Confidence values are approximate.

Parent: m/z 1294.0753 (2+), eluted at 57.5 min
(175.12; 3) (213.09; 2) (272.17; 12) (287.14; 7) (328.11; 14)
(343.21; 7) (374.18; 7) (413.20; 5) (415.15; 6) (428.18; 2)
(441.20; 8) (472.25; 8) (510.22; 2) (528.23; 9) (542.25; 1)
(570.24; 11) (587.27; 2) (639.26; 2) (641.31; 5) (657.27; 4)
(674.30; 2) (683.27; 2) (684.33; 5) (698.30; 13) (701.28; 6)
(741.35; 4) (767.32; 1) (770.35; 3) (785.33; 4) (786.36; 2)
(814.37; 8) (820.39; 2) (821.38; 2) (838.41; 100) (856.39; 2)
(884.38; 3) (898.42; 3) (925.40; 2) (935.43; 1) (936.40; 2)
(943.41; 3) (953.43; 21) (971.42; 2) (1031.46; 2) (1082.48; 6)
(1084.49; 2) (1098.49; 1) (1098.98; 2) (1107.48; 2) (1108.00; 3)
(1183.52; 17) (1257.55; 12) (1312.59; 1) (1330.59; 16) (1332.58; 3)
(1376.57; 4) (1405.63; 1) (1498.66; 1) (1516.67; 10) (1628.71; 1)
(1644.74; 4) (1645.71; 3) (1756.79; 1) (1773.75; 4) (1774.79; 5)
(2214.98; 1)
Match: (ac)-MLSPDDIEQWFTEDPGPDEAPR
Confidence in the match: 99%
Mods: acetylation on the N-terminus
Theoretical neutral mass: 2586.1220 Da
Share of listed intensity explained: 81%
Source protein: Cellular tumor antigen p53 (TP53, P04637)
Residues: 44-65
Protein's organism: Homo sapiens
Neutral mass: 2586.136 Da
Residues the ladder does not order: M1-L2, P4-D6, P17-D18
Ion assignments: 175.12 (y1), 272.17 (y2), 343.21 (y3), 472.25 (y4), 684.33 (y6), 741.35 (y7), 838.41 (y8), 953.43 (y9), 1082.48 (y10), 1183.52 (y11), 1330.59 (y12), 1516.67 (y13), 1644.74 (y14), 1107.48 (y19^2), 287.14 (b2), 374.18 (b3), 701.28 (b6), 814.37 (b7), 943.41 (b8), 1257.55 (b10), 820.39 (y8-H2O), 821.38 (y8-NH3), 935.43 (y9-H2O), 1312.59 (y12-H2O), 1498.66 (y13-H2O), 1098.98 (y19-NH3^2), 683.27 (b6-H2O), 925.40 (b8-H2O), 213.09 (int. PD), 328.11 (int. PDD), 413.20 (int. LSPD), 415.15 (int. SPDD), 441.20 (int. PDDI), 510.22 (int. PDEAP), 570.24 (int. PDDIE), 698.30 (int. PDDIEQ)

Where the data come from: Sample from Homo sapiens. Fragmentation used: HCD.